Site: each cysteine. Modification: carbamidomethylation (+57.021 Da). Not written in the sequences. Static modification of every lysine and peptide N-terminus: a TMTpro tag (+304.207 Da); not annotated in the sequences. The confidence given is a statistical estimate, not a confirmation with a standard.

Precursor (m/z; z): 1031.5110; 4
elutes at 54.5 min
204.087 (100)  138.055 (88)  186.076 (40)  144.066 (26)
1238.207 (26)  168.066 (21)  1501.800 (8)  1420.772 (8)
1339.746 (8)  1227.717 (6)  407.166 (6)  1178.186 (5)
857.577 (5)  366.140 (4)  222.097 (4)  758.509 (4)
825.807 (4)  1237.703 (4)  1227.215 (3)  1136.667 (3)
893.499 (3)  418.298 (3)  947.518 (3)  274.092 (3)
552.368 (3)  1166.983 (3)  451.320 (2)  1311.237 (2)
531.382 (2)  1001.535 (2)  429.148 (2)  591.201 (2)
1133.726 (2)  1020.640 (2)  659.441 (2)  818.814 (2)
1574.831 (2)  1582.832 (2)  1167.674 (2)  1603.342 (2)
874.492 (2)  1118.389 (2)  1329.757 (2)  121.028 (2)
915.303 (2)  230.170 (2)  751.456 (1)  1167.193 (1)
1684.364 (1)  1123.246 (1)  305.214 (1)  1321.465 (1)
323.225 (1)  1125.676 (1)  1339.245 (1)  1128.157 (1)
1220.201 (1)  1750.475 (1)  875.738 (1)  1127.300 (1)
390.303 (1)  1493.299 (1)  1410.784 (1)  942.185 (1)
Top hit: LLQVVYLHSNNITK carrying about 1873 Da of N-glycan of unsettled composition, very likely
Observed mass: 4122.015 Da
Ions assigned: 138.055 is HexNAc fragment, 144.066 is HexNAc fragment, 168.066 is HexNAc-2H2O, 186.076 is HexNAc-H2O, 204.087 is HexNAc, 274.092 is NeuAc-H2O, 305.214 is intact tag, 366.140 is HexHexNAc, 390.303 is a1, 418.298 is b1, 451.320 is y1, 531.382 is b2, 552.368 is y2, 659.441 is b3, 758.509 is b4, 857.577 is b5, 1020.640 is b6, 1125.676 is Y0^2, 1133.726 is b7, 1227.215 is Y1^2, 1227.717 is Y1^2+i

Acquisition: Derived from Homo sapiens. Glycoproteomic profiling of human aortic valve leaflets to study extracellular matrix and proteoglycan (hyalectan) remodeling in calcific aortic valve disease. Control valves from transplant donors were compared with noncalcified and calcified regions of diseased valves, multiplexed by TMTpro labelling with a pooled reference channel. Sample conditions: material: aortic valve leaflet; extract: guanidine HCl extract, glycopeptide enriched (HILIC-Z); multiplexed groups: control valve, noncalcified and calcified regions of diseased valve, pooled reference. For digestion, trypsin was used. Setup: Orbitrap Ascend, HCD.